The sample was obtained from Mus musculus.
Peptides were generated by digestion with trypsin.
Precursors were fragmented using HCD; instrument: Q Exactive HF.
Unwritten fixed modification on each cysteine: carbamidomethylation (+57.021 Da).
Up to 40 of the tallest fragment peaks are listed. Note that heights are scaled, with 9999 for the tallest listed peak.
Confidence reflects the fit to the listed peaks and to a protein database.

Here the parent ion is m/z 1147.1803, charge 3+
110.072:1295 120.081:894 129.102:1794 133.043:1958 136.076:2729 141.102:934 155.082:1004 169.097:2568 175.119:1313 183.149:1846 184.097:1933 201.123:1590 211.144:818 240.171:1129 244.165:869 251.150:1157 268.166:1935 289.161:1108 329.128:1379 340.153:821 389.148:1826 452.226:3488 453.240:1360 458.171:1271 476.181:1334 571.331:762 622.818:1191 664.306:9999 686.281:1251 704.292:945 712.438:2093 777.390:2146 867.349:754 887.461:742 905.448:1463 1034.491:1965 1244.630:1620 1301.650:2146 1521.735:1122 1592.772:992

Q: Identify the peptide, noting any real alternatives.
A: DICSK[Succinyl]YFYDQCPAVAGYGPIEQLPDYNR - 99%

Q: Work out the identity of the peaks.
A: immonium F at 120.081; immonium C(cam) at 133.043; immonium Y at 136.076; internal-PA-CO at 141.102; internal-GP at 155.082; internal-PA at 169.097; y1 at 175.119; internal-PI-CO at 183.149; a2 at 201.123; internal-PI at 211.144; internal-PAV at 268.166; y2 at 289.161; internal-CPA at 329.128; b3 at 389.148; y3 at 452.226; b4-H2O at 458.171; b4 at 476.181; y10++ at 622.818; y5 at 664.306; b5-H2O at 686.281; b5 at 704.292; y6 at 777.390; b6 at 867.349; y7 at 905.448; y8 at 1034.491; y10 at 1244.630; y11 at 1301.650; y13 at 1521.735; y14 at 1592.772